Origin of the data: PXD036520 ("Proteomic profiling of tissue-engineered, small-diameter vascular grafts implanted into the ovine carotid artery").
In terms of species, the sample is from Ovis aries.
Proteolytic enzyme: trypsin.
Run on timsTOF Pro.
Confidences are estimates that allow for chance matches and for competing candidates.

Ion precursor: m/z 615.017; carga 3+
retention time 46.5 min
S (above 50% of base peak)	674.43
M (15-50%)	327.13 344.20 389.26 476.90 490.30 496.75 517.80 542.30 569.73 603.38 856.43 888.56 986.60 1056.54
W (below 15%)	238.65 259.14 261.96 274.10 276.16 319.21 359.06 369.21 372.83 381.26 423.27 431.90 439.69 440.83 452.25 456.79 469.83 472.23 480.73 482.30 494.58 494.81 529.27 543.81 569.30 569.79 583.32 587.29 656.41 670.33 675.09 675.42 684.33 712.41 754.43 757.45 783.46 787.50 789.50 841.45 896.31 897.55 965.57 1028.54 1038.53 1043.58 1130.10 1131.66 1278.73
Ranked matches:
1) ISPAPVFAGDTIALTITR, probability 0.90
Elemental formula: C84H139N21O25; Monoisotopic mass: 1842.0251 Da; Explained intensity: 27%; Bond coverage: 8 of 17; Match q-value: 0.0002; Neutral mass: 1842.029 Da; Order not fixed by the main ion series: I1-A4, P5-V6, A8-D10, I12-A13, T15-I16, T17-R18
Peak identities: 276.16 = y2, 490.30 = y4, 603.38 = y5, 787.50 = y7, 888.56 = y8, 1131.66 = y11, 1278.73 = y12, 369.21 = b4, 712.41 = b7, 1056.54 = b11, 259.14 = y2-17, 656.41 = y6-18, 1043.58 = y10-17, 1038.53 = b11-18, 1028.54 = a11, 274.10 = internal GDT, 344.20 = internal PVF